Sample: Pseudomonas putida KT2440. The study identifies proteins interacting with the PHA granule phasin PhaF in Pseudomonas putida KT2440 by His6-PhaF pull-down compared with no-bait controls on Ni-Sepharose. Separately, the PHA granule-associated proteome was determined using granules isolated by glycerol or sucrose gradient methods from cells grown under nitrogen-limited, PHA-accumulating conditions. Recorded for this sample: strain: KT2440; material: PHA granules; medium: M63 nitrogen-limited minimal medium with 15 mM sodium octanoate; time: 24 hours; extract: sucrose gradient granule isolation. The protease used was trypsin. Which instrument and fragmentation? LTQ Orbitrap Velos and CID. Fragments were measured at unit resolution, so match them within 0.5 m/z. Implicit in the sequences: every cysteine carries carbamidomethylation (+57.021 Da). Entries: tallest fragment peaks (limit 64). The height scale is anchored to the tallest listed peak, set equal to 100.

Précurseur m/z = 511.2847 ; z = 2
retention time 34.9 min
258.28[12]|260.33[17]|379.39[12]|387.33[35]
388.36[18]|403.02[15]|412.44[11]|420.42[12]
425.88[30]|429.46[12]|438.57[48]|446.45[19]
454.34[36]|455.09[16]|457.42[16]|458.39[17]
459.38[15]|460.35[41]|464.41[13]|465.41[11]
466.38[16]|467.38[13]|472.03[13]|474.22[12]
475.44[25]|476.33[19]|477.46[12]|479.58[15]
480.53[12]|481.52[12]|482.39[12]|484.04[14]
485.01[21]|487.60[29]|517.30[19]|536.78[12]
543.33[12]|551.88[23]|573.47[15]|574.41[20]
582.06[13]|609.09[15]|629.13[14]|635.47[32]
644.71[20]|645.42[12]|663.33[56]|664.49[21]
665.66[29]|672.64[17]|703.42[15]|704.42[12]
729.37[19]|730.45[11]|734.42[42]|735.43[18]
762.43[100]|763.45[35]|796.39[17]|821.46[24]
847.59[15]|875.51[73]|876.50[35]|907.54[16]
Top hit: RDDIYVLK
Match probability: 85%
Close rivals: n/a
PTMs: none
Molecular formula: C46H76N12O14
Theoretical neutral mass: 1020.5604 Da
Mass error: -5.4 ppm
Share of listed intensity explained: 32%
Bonds covered: 4 of 7
Species: Pseudomonas putida
Neutral mass: 1020.555 Da
Assignments:
258.28[12] [unknown]|260.33[17] [y2]|379.39[12] [unknown]|387.33[35] [b3]
388.36[18] [unknown]|403.02[15] [unknown]|412.44[11] [unknown]|420.42[12] [unknown]
425.88[30] [unknown]|429.46[12] [unknown]|438.57[48] [b7 2+]|446.45[19] [unknown]
454.34[36] [unknown]|455.09[16] [unknown]|457.42[16] [unknown]|458.39[17] [unknown]
459.38[15] [unknown]|460.35[41] [unknown]|464.41[13] [unknown]|465.41[11] [unknown]
466.38[16] [unknown]|467.38[13] [unknown]|472.03[13] [unknown]|474.22[12] [unknown]
475.44[25] [unknown]|476.33[19] [unknown]|477.46[12] [unknown]|479.58[15] [unknown]
480.53[12] [unknown]|481.52[12] [unknown]|482.39[12] [unknown]|484.04[14] [unknown]
485.01[21] [unknown]|487.60[29] [unknown]|517.30[19] [unknown]|536.78[12] [unknown]
543.33[12] [unknown]|551.88[23] [unknown]|573.47[15] [unknown]|574.41[20] [unknown]
582.06[13] [unknown]|609.09[15] [unknown]|629.13[14] [unknown]|635.47[32] [y5]
644.71[20] [unknown]|645.42[12] [unknown]|663.33[56] [b5]|664.49[21] [b5 iso1]
665.66[29] [unknown]|672.64[17] [unknown]|703.42[15] [unknown]|704.42[12] [unknown]
729.37[19] [unknown]|730.45[11] [unknown]|734.42[42] [unknown]|735.43[18] [unknown]
762.43[100] [b6]|763.45[35] [b6 iso1]|796.39[17] [unknown]|821.46[24] [unknown]
847.59[15] [unknown]|875.51[73] [b7]|876.50[35] [b7 iso1]|907.54[16] [unknown]